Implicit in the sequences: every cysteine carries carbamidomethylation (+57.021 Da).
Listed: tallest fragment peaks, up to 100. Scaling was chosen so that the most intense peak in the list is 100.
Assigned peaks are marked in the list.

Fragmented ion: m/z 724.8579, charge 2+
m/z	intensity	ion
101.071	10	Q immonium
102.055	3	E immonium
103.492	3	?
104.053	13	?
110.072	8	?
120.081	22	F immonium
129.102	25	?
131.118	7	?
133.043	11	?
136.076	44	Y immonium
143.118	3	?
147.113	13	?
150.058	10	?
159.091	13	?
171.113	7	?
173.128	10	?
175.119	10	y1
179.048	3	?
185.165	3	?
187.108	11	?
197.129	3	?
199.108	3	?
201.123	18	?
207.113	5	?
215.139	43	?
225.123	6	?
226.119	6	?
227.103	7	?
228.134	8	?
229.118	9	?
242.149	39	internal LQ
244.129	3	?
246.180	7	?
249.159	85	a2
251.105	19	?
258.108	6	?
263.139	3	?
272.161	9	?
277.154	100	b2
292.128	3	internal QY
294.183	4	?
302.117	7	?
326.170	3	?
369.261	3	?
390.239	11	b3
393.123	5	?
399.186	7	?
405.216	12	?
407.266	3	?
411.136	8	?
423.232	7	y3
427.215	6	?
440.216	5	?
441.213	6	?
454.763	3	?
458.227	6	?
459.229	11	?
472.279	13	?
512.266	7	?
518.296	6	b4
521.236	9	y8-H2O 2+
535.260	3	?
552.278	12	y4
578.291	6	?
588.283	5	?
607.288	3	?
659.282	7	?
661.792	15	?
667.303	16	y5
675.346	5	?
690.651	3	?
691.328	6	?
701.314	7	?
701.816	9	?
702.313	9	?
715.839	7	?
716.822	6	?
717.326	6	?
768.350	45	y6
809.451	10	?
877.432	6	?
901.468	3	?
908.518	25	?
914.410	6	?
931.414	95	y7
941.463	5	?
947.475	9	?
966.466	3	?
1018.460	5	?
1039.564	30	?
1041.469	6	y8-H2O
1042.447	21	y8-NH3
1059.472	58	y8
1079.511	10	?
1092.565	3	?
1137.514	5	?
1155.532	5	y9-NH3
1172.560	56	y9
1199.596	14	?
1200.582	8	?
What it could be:
1. LYLQYTDETFR - 0.99
Modifications: none
Formula: C67H97N15O21
Precursor mass error: +2.0 ppm
Share of listed intensity explained: 51%
Backbone bonds with an ion: 8 of 10
From protein: Ceruloplasmin (CP, P00450)
Residues: 71-81
Order not shown by the fragments: L1-Y2, T9-F10

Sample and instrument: The material is from Homo sapiens. Protease: trypsin. Acquired on Q Exactive with HCD.